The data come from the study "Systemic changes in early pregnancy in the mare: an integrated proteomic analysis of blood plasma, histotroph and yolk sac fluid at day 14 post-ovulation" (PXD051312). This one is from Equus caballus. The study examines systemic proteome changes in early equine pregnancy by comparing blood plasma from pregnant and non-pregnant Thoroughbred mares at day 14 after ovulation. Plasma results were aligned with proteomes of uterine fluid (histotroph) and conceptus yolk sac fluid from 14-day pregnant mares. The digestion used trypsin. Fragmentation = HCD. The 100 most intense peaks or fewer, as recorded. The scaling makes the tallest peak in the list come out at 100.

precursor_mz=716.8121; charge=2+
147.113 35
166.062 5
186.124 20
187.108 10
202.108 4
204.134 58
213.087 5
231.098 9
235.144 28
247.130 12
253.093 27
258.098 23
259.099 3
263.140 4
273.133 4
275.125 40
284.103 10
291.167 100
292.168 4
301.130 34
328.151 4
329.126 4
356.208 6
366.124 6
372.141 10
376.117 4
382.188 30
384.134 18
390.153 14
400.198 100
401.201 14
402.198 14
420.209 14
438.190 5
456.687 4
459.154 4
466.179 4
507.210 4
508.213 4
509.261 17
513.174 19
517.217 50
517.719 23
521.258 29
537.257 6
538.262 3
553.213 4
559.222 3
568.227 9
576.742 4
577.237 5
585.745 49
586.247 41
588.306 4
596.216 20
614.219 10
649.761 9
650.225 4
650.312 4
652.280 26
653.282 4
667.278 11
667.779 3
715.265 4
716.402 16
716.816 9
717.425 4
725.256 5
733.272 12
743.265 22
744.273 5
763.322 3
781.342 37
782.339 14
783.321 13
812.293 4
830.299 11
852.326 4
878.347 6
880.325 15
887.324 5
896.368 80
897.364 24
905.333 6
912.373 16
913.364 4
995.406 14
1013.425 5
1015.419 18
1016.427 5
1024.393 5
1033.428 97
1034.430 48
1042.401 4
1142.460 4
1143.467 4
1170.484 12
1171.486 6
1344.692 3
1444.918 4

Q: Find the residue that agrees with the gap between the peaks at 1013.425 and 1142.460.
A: The spacing comes out at 129.035. That corresponds to glutamate (E), residue mass 129.043.

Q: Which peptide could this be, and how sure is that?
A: VYHHDMETESGK, probability 0.99

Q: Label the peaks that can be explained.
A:
ion	m/z
y1	147.113
y2-H2O	186.124
y2-NH3	187.108
y2	204.134
internal ET-H2O	213.087
internal ET	231.098
a2	235.144
internal HH-CO	247.130
internal HD	253.093
b2	263.140
internal YH-CO	273.133
internal HH	275.125
y3	291.167
y3 13C	292.168
internal YH	301.130
internal DME	376.117
b3-H2O	382.188
internal HDM	384.134
internal HHD	390.153
b3	400.198
b3 13C	401.201
y4-H2O	402.198
y4	420.209
internal YHH	438.190
b7++	456.687
b8++	507.210
y9-H2O++	508.213
a4	509.261
internal HDME	513.174
y9++	517.217
y9++ 13C	517.719
y5	521.258
b4	537.257
b4 13C	538.262
internal YHHD	553.213
y10-H2O++	576.742
y10-NH3++	577.237
y10++	585.745
y10++ 13C	586.247
b5	652.280
b5 13C	653.282
y11++	667.278
y11++ 13C	667.779
p++	716.816
y7-H2O	763.322
y7	781.342
y7 13C	782.339
b6	783.321
y8	896.368
y8 13C	897.364
b7	912.373
b8-H2O	995.406
b8	1013.425
y9-H2O	1015.419
y9-H2O 13C	1016.427
y9	1033.428
y9 13C	1034.430
b9	1142.460
b9 13C	1143.467
y10	1170.484
y10 13C	1171.486